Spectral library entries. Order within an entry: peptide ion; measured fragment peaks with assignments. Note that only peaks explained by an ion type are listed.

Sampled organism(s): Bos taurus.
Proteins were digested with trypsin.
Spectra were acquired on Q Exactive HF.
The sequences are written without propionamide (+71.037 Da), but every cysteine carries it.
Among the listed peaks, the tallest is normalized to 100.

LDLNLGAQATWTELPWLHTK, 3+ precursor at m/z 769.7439
159.092 28 Imm-W
200.104 15 AQ internal
200.139 11 LN-CO internal
201.124 32 a_2
228.135 32 LN internal
229.118 35 b_2
257.124 12 GAQ internal
342.202 10 b_3
343.161 16 DLN internal
385.219 21 y_3
391.221 15 y_6++
456.244 25 b_4
498.299 12 y_4
763.427 13 y_6-H2O
781.435 100 y_6
894.519 24 y_7
1023.566 21 y_8
1124.615 42 y_9
1310.689 26 y_10
1411.740 20 y_11
1482.765 11 y_12
Assignment confidence: 0.99

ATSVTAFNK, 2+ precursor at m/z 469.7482
72.081 47 Imm-V
74.060 66 Imm-T
84.081 47 Imm-K-NH3
129.102 100 y_1-H2O
130.086 30 y_1-NH3
145.097 91 a_2
147.113 57 y_1
155.081 26 b_2-H2O
173.092 88 b_2
242.113 32 b_3-H2O
261.156 49 y_2
374.704 41 y_7-H2O++
408.222 22 y_3
479.259 19 y_4
580.310 65 y_5
766.404 32 y_7
Assignment confidence: 0.90